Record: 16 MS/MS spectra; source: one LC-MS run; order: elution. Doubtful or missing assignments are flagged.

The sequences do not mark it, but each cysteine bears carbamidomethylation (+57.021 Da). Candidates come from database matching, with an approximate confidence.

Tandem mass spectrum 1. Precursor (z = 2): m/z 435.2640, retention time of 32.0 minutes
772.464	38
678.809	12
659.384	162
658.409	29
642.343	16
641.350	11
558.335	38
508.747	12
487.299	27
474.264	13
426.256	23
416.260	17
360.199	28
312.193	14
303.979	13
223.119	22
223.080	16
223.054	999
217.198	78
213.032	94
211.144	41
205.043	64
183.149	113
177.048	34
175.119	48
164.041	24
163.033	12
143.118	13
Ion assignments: 175.119 (y(1)), 416.260 (y(4)), 487.299 (y(5)), 558.335 (y(6)), 659.384 (y(7)), 772.464 (y(8)), 211.144 (b(2)), 312.193 (b(3)), 183.149 (a(2)), 426.256 (prec-H2O++)
Leading candidate: PLTAAAVAR [80%] / PITINVGR [20%]
Different peptides fit this precursor.
Neutral mass: 868.513 Da

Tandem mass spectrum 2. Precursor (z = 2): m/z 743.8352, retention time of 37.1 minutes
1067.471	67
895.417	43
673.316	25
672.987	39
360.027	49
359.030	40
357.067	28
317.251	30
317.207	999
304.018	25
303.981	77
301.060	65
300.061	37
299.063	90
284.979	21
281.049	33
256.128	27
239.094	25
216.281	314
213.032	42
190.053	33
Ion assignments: 895.417 (y(8)), 1067.471 (y(10)), 256.128 (b(3))
Leading candidate: GPTYGDGSENLYGR with an M+1 precursor [60%]
Neutral mass: 1485.656 Da (M+1 peak)

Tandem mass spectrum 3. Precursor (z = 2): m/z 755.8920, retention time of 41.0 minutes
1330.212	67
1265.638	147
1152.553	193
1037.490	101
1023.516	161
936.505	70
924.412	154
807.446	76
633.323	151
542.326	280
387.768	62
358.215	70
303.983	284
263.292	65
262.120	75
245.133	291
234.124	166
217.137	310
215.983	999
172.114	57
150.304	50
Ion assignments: 542.326 (y(5)), 807.446 (y(7)), 1023.516 (y(9)), 1152.553 (y(10)), 1265.638 (y(11)), 633.323 (y(11)++), 245.133 (b(2)), 358.215 (b(3)), 217.137 (a(2))
Leading candidate: MLLESEQHPGQLK with an M+1 precursor [99%]
Bonds covered: 5 of 12
From protein: Pyrroline-5-carboxylate reductase 1a isoform X1 (pycr1a, A0AC58II33)
Position in protein: 216-228
Organism: Danio rerio
Neutral mass: 1509.769 Da (M+1 peak)

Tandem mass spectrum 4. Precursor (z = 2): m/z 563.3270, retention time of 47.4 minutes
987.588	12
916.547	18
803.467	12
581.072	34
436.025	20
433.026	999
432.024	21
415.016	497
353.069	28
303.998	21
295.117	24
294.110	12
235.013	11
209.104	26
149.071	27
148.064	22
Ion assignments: 803.467 (y(7)), 916.547 (y(8)), 987.588 (y(9)), 209.104 (b(2))
Leading candidate: HALIETALTR with an M+1 precursor [80%]
Neutral mass: 1124.639 Da (M+1 peak)

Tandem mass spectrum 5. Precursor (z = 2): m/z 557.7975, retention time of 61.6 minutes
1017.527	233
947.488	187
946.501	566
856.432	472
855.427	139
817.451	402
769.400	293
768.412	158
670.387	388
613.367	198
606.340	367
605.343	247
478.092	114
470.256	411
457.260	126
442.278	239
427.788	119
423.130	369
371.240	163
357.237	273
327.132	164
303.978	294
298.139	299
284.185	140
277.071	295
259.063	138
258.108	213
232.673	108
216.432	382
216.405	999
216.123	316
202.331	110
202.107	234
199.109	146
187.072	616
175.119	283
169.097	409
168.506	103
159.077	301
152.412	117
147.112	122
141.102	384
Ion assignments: 175.119 (y(1)), 613.367 (y(5)), 670.387 (y(6)), 817.451 (y(7)), 946.501 (y(8)), 1017.527 (y(9)), 169.097 (b(2)), 298.139 (b(3)), 141.102 (a(2))
Leading candidate: PAEFGPIIDR [99%]
Bonds covered: 6 of 9
From protein: Large ribosomal subunit protein uL1m (mrpl1, Q5PR27)
Position in protein: 285-294
Organism: Danio rerio
Neutral mass: 1113.580 Da

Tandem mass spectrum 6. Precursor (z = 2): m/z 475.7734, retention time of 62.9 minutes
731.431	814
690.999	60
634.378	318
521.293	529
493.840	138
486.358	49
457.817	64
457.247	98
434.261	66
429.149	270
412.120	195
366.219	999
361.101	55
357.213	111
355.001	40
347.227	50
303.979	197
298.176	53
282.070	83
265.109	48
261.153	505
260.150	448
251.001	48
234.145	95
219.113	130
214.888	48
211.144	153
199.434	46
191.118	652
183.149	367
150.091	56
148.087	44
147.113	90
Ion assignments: 147.113 (y(1)), 234.145 (y(2)), 347.227 (y(3)), 434.261 (y(4)), 521.293 (y(5)), 261.153 (y(5)++), 634.378 (y(6)), 731.431 (y(7)), 366.219 (y(7)++), 219.113 (b(2)), 357.213 (y(7)-H2O++), 191.118 (a(2)), 183.149 (internal PL-CO), 211.144 (internal PL), 298.176 (internal PLS)
Leading candidate: AFPLSSLSK with an M+1 precursor [99%]
Bonds covered: 7 of 8
From protein: YjeF N-terminal domain-containing 3 (yjefn3, Q1LVI2)
Position in protein: 57-65
Organism: Danio rerio
Neutral mass: 949.532 Da (M+1 peak)

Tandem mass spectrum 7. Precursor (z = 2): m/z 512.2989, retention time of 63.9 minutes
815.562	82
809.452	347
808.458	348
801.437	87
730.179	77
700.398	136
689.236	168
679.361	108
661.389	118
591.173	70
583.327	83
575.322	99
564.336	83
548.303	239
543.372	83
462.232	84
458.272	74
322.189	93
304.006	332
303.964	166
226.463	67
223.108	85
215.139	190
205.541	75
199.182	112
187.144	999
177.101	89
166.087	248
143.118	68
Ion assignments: 548.303 (y(5)), 661.389 (y(6)), 808.458 (y(7)), 215.139 (b(2)), 322.189 (y(6)-H2O++), 187.144 (a(2)), 462.232 (internal FISN)
Leading candidate: TLFISNISK with an M+1 precursor [75%]
Neutral mass: 1022.583 Da (M+1 peak)

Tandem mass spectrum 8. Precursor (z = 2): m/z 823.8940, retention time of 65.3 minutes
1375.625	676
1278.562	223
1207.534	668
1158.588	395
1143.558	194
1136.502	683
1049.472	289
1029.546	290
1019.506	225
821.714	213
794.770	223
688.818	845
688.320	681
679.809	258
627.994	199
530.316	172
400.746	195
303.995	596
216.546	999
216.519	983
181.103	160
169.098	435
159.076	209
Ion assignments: 1049.472 (y(8)), 1136.502 (y(9)), 1207.534 (y(10)), 1278.562 (y(11)), 1375.625 (y(12)), 688.320 (y(12)++), 159.076 (b(2)), 679.809 (y(12)-NH3++), 688.818 (y(12)++ M+1)
Leading candidate: SALPAASSYEFNAYR [90%]
Bonds covered: 6 of 14
From protein: Nicalin (zgc:109965, Q4V9P4)
Position in protein: 22-36
Organism: Danio rerio
Neutral mass: 1645.773 Da

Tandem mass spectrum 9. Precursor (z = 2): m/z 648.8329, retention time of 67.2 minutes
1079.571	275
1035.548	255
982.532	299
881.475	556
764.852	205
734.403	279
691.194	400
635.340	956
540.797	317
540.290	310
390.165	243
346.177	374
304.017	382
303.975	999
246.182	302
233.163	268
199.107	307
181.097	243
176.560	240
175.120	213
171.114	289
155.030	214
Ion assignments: 246.182 (y(2)), 635.340 (y(5)), 734.403 (y(6)), 881.475 (y(7)), 982.532 (y(8)), 1079.571 (y(9)), 540.290 (y(9)++), 346.177 (internal PTF), 390.165 (internal PYE)
Leading candidate: DTPTFVPYEVK with an M+1 precursor [99%]
Bonds covered: 6 of 10
From protein: Cell adhesion molecule L1-like a isoform X1 (chl1a, A0AB32TG05)
Position in protein: 776-786
Organism: Danio rerio
Neutral mass: 1295.651 Da (M+1 peak)

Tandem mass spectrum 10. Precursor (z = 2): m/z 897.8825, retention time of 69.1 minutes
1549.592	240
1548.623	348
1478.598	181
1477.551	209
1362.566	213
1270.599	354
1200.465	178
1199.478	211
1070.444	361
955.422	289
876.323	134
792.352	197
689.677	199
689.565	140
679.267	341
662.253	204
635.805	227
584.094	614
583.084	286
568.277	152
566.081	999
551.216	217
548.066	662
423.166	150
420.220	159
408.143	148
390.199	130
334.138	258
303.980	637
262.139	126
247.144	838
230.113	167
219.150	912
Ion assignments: 262.139 (y(2)), 551.216 (y(4)), 679.267 (y(5)), 792.352 (y(6)), 955.422 (y(7)), 1070.444 (y(8)), 1199.478 (y(9)), 1362.566 (y(10)), 1477.551 (y(11)), 1548.623 (y(12)), 247.144 (b(2)), 662.253 (y(5)-NH3), 219.150 (a(2)), 334.138 (internal FAD)
Leading candidate: VFADYEDYIQCQ[Deamidated]DK [95%]
Bonds covered: 10 of 13
From protein: Phosphorylase, glycogen, muscle b isoform X1 (pygmb, A0AC58FYK6)
Position in protein: 774-787
Organism: Danio rerio
Neutral mass: 1793.750 Da

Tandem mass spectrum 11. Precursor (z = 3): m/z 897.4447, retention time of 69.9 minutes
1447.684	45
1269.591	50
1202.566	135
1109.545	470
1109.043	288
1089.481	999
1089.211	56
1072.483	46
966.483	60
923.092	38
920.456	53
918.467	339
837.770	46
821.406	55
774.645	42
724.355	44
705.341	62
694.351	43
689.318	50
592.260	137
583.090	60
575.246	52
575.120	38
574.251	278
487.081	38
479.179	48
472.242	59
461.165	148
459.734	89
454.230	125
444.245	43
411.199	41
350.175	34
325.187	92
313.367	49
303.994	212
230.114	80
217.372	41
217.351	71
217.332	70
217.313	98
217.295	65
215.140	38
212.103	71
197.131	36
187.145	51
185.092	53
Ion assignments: 724.355 (y(6)), 821.406 (y(7)), 918.467 (y(8)), 459.734 (y(8)++), 966.483 (y(19)++), 1109.043 (y(22)++), 230.114 (b(3)), 472.242 (b(5)), 212.103 (b(3)-H2O), 325.187 (b(4)-H2O), 454.230 (b(5)-H2O), 444.245 (a(5)), 1109.545 (y(22)++ M+1)
Leading candidate: GATLEPSTPISGMSSTGPVPPPSPMHR with an M+2 precursor [60%]
Neutral mass: 2689.312 Da (M+2 peak)

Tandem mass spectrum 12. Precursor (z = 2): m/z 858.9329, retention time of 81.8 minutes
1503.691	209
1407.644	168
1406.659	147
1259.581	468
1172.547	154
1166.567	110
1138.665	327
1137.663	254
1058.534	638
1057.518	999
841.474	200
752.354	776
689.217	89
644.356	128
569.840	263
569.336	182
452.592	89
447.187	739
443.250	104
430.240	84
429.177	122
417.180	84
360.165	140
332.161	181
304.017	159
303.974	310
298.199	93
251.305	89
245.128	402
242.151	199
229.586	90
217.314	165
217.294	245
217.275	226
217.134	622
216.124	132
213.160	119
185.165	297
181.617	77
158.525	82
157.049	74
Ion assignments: 1057.518 (y(9)), 1172.547 (y(10)), 1259.581 (y(11)), 1503.691 (y(13)), 752.354 (y(13)++), 213.160 (b(2)), 185.165 (a(2)), 332.161 (internal PFS), 447.187 (internal PFSD)
Leading candidate: LVPFSDPESTYGLYK with an M+1 precursor [90%]
Bonds covered: 4 of 14
From protein: 6-phosphogluconolactonase isoform X1 (pgls, A0AC58IMV8)
Position in protein: 88-102
Organism: Danio rerio
Neutral mass: 1715.851 Da (M+1 peak)

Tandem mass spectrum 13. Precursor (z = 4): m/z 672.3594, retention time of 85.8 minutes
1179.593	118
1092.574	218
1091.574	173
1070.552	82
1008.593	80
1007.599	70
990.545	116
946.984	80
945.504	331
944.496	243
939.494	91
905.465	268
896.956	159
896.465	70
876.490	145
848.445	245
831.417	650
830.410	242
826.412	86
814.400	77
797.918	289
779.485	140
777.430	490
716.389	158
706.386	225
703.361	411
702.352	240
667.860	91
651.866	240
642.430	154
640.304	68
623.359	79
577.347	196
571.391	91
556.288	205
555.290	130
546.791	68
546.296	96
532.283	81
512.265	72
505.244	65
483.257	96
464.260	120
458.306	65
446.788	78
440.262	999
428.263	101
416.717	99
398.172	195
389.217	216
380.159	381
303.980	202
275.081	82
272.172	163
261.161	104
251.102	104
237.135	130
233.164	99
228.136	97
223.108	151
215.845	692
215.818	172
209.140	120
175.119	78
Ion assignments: 175.119 (y(1)), 458.306 (y(4)), 571.391 (y(5)), 642.430 (y(6)), 779.485 (y(7)), 446.788 (y(8)++), 1007.599 (y(9)), 623.359 (y(11)++), 651.866 (y(12)++), 716.389 (y(13)++), 797.918 (y(14)++), 532.283 (y(14)+++), 848.445 (y(15)++), 905.465 (y(16)++), 237.135 (b(2)), 464.260 (b(4)), 577.347 (b(5)), 706.386 (b(6)), 777.430 (b(7)), 389.217 (b(7)++), 876.490 (b(8)), 990.545 (b(9)), 1091.574 (b(10)), 546.296 (b(10)++), 896.465 (y(16)-H2O++), 896.956 (y(16)-NH3++), 209.140 (a(2)), 667.860 (prec-NH3++++), 1092.574 (b(10) M+1)
Leading candidate: HVLNLEAVNTYEGTHDIHALILGR with an M+1 precursor [99%]
Bonds covered: 18 of 23
From protein: Glutaryl-CoA dehydrogenase b isoform X1 (gcdhb, A0AC58IPB9)
Position in protein: 405-428
Organism: Danio rerio
Neutral mass: 2685.408 Da (M+1 peak)

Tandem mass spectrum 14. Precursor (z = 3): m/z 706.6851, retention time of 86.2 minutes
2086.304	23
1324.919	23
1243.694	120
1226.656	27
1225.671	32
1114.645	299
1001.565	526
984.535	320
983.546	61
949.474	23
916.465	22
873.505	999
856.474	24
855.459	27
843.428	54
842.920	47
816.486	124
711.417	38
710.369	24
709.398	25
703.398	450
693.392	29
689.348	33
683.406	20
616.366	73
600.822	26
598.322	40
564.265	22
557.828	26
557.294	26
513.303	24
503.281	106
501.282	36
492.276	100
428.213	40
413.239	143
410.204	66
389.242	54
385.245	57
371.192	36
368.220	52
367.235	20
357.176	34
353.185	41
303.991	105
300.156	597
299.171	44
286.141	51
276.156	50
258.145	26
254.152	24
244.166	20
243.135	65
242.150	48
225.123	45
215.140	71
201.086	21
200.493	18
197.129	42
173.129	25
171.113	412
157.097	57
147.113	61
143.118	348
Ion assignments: 147.113 (y(1)), 244.166 (y(2)), 557.294 (y(10)++), 1226.656 (y(11)), 842.920 (y(15)++), 916.465 (y(16)++), 157.097 (b(2)), 286.141 (b(3)), 258.145 (a(3)), 843.428 (y(15)++ M+1)
Leading candidate: GVEFPMTELNGYSPIHTPK with an M+1 precursor [60%]
Neutral mass: 2117.033 Da (M+1 peak)

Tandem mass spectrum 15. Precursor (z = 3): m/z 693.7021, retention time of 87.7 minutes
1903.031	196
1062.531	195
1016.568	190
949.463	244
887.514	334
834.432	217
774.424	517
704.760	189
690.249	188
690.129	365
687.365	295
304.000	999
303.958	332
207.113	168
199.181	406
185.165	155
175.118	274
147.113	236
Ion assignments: 147.113 (y(1)), 687.365 (y(6)), 834.432 (y(7)), 949.463 (y(8)), 1062.531 (y(9)), 774.424 (b(6)), 887.514 (b(7))
Leading candidate: RINYVQLEIDFPNESIK with an M+1 precursor [90%]
Bonds covered: 7 of 16
From protein: Twinfilin-1 (twf1b, Q6DKF4)
Position in protein: 197-213
Organism: Danio rerio
Neutral mass: 2078.084 Da (M+1 peak)

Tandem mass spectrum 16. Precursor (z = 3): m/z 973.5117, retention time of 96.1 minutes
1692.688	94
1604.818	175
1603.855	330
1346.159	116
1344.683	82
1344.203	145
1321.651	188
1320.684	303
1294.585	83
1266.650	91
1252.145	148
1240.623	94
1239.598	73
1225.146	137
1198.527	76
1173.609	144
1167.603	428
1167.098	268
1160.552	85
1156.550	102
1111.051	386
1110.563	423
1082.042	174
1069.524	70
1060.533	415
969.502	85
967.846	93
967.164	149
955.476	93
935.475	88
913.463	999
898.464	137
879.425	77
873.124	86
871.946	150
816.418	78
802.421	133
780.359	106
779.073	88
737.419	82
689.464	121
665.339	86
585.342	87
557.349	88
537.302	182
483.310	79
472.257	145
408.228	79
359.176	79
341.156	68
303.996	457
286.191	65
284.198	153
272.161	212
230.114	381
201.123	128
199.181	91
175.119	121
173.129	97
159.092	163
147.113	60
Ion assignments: 175.119 (y(1)), 871.946 (y(15)++), 1082.042 (y(19)++), 1110.563 (y(20)++), 1167.098 (y(21)++), 1252.145 (y(23)++), 1346.159 (y(25)++), 284.198 (b(3)), 472.257 (b(5)), 585.342 (b(6)), 1240.623 (b(24)-NH3++), 199.181 (a(2)), 557.349 (a(6)), 967.164 (prec-H2O+++), 359.176 (internal LGMG), 1167.603 (y(21)++ M+1)
Leading candidate: ILGMGIIGPEGHPLSRPEELEAEAVFR with an M+1 precursor [90%]
Bonds covered: 9 of 26
From protein: Dihydropyrimidinase-related protein 1 (crmp1, A0A8M2B701)
Position in protein: 314-340
Organism: Danio rerio
Neutral mass: 2917.513 Da (M+1 peak)

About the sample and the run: Derived from Danio rerio. The sample: material: photoreceptor outer segments (retina); genotype: bbs1 knockout; time: adult, 5 months; extract: sucrose gradient enriched outer segments. Protein cleavage by trypsin. Instrument = Q Exactive HF; fragmentation = HCD.